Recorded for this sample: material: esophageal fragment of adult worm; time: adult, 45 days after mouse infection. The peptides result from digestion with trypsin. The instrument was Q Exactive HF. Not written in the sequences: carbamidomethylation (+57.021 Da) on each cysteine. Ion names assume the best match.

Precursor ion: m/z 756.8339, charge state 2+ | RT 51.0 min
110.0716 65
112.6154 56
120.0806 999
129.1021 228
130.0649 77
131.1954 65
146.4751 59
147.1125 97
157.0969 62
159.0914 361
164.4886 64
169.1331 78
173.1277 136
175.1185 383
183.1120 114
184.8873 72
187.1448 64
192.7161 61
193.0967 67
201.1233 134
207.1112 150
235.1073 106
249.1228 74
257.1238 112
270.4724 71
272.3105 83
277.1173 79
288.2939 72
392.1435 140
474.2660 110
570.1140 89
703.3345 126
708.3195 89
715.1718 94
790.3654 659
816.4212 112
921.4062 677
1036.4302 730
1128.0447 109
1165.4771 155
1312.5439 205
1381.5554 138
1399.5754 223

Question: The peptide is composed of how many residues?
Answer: 13 amino acid residues.

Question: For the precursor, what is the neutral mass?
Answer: Computed: 1511.653 Da. Method: (m/z − 1.00728) × 2.

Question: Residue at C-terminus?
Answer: Arginine, symbol R.

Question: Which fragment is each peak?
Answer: 175.1185 -> y1; 474.2660 -> y4; 703.3345 -> y6; 790.3654 -> y7; 921.4062 -> y8; 1036.4302 -> y9; 1165.4771 -> y10; 1312.5439 -> y11; 1399.5754 -> y12; 201.1233 -> b2; 1381.5554 -> y12-18; 183.1120 -> b2-18; 173.1277 -> a2; 207.1112 -> internal SF-28; 235.1073 -> internal SF; 249.1228 -> internal FE-28; 277.1173 -> internal FE; 392.1435 -> internal FED; 120.0806 -> Imm-F

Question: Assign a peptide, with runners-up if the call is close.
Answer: ISFEDMSNDEAVR, probability 0.99

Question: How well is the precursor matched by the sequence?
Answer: Theoretical m/z = 756.8354, thus error = -2.0 ppm.

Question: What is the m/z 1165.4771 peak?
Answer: The peak at m/z 1165.4771 is the ion y10, which here means the last 10 residues (EDMSNDEAVR), charge 1+.

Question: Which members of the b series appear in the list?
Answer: b2.